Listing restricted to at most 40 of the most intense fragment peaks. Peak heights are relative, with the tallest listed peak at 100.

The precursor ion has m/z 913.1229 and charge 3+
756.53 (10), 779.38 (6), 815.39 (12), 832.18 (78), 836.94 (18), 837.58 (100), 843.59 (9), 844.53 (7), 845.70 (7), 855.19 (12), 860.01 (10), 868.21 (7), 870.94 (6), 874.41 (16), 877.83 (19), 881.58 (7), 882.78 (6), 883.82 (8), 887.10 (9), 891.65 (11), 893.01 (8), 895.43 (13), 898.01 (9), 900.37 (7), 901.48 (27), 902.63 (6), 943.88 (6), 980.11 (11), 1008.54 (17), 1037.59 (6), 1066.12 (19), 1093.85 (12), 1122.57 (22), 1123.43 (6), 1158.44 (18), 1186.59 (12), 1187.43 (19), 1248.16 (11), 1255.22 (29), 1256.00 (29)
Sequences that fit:
- VQHELDEAEERADIAESQVNK[Carboxymethyl]LR, 0.30
Fragment annotation: {"y(13)²⁺": 779.38, "y(6)": 815.39, "y(21)³⁺": 837.58, "y(16)²⁺": 943.88, "y(17)²⁺": 1008.54, "y(18)²⁺": 1066.12, "y(19)²⁺": 1122.57, "y(20)²⁺": 1187.43}

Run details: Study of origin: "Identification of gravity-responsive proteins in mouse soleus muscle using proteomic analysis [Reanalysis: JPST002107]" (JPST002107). Sample from Mus musculus. Protease used: trypsin. Fragmentation: CID; instrument: LTQ Orbitrap Elite. Expect fragment mass errors of up to 0.5 m/z.